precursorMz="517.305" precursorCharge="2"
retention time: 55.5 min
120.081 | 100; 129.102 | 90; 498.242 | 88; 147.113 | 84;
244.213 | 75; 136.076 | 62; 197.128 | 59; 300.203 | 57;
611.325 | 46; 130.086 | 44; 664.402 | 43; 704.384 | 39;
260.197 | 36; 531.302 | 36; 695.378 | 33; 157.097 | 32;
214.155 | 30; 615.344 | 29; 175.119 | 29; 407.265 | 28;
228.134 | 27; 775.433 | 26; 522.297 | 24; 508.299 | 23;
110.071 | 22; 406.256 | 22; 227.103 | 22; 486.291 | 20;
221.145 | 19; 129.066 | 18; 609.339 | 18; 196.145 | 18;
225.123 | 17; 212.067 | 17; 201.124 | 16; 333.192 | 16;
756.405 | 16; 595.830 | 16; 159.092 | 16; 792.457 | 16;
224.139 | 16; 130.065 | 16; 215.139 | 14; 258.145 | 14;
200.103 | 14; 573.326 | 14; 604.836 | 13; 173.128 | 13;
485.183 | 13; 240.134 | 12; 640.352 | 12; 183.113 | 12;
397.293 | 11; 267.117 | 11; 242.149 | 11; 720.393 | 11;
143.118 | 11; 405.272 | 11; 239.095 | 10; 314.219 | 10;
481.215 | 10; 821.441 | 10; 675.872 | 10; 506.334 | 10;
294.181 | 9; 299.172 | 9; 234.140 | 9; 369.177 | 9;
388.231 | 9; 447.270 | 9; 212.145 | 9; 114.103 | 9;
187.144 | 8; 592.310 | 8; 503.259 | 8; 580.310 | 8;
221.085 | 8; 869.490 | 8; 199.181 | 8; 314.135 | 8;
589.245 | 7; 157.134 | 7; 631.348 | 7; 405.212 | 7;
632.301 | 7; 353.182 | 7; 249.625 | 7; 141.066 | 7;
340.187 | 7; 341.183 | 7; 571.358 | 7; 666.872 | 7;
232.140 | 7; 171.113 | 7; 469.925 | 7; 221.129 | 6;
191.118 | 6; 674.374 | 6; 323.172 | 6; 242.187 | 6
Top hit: QLQGTVFLK (secure)
Modifications: none | Molecular formula: C48H80N12O13 | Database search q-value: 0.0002 | Neutral mass: 1032.595 Da | Residues whose order the peaks leave open: Q1-L2, G4-T5
Matched peaks:
m/z 120.081: F immonium
m/z 129.102: y1-H2O
m/z 130.086: y1-NH3
m/z 147.113: y1
m/z 214.155: a2
m/z 224.139: b2-H2O
m/z 225.123: b2-NH3
m/z 240.134: internal-GTV-H2O
m/z 242.149: b2
m/z 242.187: y2-H2O
m/z 258.145: internal-GTV
m/z 260.197: y2
m/z 299.172: internal-LQG
m/z 353.182: b3-NH3
m/z 405.212: internal-GTVF
m/z 407.265: y3
m/z 506.334: y4
m/z 508.299: precursor-H2O++
m/z 609.339: b6-H2O
m/z 664.402: y6
m/z 756.405: b7-H2O
m/z 775.433: y7-NH3
m/z 792.457: y7
m/z 869.490: b8-H2O

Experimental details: Taxonomy: Entamoeba histolytica HM-1:IMSS. Recorded for this sample: strain: HM-1:IMSS; material: trophozoites; genotype: HA-EhRacM overexpression; treatment: DSP crosslinking; medium: BIS medium; extract: anti-HA co-immunoprecipitation eluate. Protease: trypsin. Acquisition was done on Orbitrap Fusion Lumos.